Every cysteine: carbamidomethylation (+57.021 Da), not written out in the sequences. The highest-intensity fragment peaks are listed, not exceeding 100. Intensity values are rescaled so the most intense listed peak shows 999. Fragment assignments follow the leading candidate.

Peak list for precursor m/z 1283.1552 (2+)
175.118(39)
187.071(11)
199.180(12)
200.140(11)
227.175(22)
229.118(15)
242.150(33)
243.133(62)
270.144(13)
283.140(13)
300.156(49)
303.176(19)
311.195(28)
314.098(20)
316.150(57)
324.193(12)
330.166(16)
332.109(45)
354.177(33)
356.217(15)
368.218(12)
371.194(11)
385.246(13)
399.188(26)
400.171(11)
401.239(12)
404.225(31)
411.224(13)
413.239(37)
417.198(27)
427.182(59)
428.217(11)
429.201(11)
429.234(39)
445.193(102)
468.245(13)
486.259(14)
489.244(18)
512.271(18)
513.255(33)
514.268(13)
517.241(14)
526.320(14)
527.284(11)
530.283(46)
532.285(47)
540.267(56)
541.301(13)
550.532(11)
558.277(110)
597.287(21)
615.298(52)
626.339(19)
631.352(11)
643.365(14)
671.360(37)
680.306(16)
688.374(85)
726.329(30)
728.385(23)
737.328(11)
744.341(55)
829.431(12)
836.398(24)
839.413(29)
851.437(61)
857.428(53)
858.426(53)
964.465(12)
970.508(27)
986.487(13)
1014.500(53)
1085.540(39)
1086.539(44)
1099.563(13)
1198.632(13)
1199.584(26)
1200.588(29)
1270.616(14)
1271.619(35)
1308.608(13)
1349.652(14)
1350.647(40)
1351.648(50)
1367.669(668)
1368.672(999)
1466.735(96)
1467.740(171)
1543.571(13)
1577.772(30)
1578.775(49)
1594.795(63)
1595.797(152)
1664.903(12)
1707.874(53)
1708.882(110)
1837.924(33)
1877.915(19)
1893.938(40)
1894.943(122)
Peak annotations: {"y1": 175.118, "y2": 303.176, "y3": 404.225, "y4": 532.285, "y5": 631.352, "y6": 688.374, "y7": 851.437, "y8": 1014.500, "y9": 1085.540, "y10": 1199.584, "y11": 1270.616, "y12": 1367.669, "y13": 1466.735, "y14": 1594.795, "y15": 1707.874, "y17": 1893.938, "b2": 243.133, "b3": 330.166, "b4": 445.193, "b5": 558.277, "b6": 671.360, "b7": 728.385, "b8": 857.428, "b9": 970.508, "y4-H2O": 514.268, "y12-H2O": 1349.652, "y12-NH3": 1350.647, "y14-NH3": 1577.772, "b4-H2O": 427.182, "b5-H2O": 540.267, "b8-H2O": 839.413, "a4": 417.198, "a5": 530.283, "a6": 643.365, "a8": 829.431, "internal PAN": 283.140, "internal LGE": 300.156, "internal ESD-H2O": 314.098, "internal SDL": 316.150, "internal ESD": 332.109, "internal PANA": 354.177, "internal ELQ": 371.194, "internal LLGE": 413.239, "internal GELQ": 428.217, "internal SDLL": 429.234, "internal PANAY": 517.241, "internal PANAYY": 680.306, "b8 isotope": 858.426, "y9 isotope": 1086.539, "y10 isotope": 1200.588, "y11 isotope": 1271.619, "y12-NH3 isotope": 1351.648, "y12 isotope": 1368.672, "y13 isotope": 1467.740, "y14-NH3 isotope": 1578.775, "y14 isotope": 1595.797, "y15 isotope": 1708.882, "y17 isotope": 1894.943}
ID: IESDLLGELQVPANAYYGVQTQR selected as M+1
Conf.: 90%
Modified residues: none
Chemical formula: C113H178N30O38
Theoretical neutral mass: 2563.2918 Da
Neutral mass: 2564.296 Da (M+1 peak)

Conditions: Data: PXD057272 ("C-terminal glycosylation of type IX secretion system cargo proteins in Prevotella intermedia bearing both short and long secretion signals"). In terms of species, the sample is from Prevotella intermedia ATCC 25611 = DSM 20706. Experimental condition: strain: ATCC 25611; medium: brain-heart infusion and tryptic soy broth with hemin, vitamin K and cysteine; time: 24 h growth. Digestion: trypsin. Data were collected on Orbitrap Fusion Lumos.